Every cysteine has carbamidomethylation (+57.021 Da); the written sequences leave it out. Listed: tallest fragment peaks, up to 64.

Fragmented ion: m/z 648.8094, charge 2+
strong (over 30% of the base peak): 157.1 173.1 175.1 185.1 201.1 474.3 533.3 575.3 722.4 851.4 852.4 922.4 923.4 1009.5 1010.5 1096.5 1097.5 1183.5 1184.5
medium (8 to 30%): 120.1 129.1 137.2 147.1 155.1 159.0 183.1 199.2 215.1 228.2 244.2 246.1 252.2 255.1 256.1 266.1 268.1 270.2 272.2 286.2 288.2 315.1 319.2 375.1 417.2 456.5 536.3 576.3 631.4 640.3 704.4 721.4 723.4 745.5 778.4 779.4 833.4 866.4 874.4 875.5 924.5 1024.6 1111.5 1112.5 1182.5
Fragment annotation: 851.4 (y(7)), 722.4 (y(6)), 1096.5 (y(10)), 922.4 (y(8)), 575.3 (y(5) or b(6)), 1183.5 (y(11)), 1009.5 (y(9)), 923.4 (y(8) isotope), 1097.5 (y(10) isotope), 173.1 (a(2)), 185.1 (y(1)), 201.1 (b(2)), 474.3 (y(4)), 1010.5 (y(9) isotope), 1184.5 (y(11) isotope), 852.4 (y(7) isotope), 723.4 (y(6) isotope), 120.1 (imm. F), 183.1 (b(2)-H2O), 270.2 (b(3)-H2O), 286.2 (y(2)), 833.4 (y(7)-H2O), 288.2 (b(3)), 417.2 (y(3)), 375.1 (b(4)), 704.4 (b(7)-H2O or y(6)-H2O)
Proposed peptides:
* LSSSAEFTGMTR(+10) | 99%
Chemical formula: C47[13C]6H87N11[15N]4O20S
Precursor mass error: -1.0 ppm
Share of listed intensity explained: 62%
Observed mass: 1295.604 Da

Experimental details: Sample species: Homo sapiens. Note that the instrument was Orbitrap Fusion. Fragment tolerance: 0.5 m/z.